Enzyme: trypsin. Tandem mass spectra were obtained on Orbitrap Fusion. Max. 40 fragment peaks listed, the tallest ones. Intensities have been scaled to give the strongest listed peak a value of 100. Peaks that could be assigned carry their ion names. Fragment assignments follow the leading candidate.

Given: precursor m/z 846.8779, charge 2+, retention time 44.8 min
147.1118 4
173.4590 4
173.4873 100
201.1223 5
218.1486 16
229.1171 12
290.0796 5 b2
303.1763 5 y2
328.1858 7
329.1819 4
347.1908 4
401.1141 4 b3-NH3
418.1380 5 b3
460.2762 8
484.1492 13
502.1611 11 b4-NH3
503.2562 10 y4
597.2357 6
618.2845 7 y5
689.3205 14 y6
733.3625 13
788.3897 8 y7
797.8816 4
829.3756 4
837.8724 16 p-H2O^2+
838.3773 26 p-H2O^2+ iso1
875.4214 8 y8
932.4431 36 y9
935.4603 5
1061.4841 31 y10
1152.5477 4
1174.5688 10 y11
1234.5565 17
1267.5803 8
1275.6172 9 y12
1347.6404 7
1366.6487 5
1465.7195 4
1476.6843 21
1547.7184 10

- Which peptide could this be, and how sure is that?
  1. QC(cm)QTLEGSVADAEQR | firm
Looks chimeric with: VEVVDEERYDIEAK, 2+, precursor 847.42. Ions: y1 147.1118, y2 218.1486, b2 229.1171, b3 328.1858, y3 347.1908, y4 460.2762, y9 1152.5477, b10 1234.5565, y10 1267.5803, b11 1347.6404, y11 1366.6487, y12 1465.7195, b12 1476.6843, b13 1547.7184